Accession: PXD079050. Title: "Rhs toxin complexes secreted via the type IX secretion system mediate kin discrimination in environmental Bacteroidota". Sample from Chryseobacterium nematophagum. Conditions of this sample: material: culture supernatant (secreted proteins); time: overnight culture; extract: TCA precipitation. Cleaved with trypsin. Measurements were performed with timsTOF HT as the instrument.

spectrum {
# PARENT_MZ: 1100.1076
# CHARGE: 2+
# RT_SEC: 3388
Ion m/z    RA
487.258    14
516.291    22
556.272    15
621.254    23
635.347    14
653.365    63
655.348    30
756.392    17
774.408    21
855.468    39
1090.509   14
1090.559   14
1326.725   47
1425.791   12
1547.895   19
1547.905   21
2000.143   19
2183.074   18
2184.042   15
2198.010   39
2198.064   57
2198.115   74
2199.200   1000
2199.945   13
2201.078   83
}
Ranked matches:
#1 (-17.03)-QYVLSVTVPNEVVDKVVAEK (60%)
Peak annotations: y(12) = 1326.73, y(13) = 1425.79, b(4) = 487.26, b(7) = 774.41, b(5)-H2O = 556.27, b(6)-H2O = 655.35, b(7)-H2O = 756.39, b(8)-H2O = 855.47, precursor = 2199.20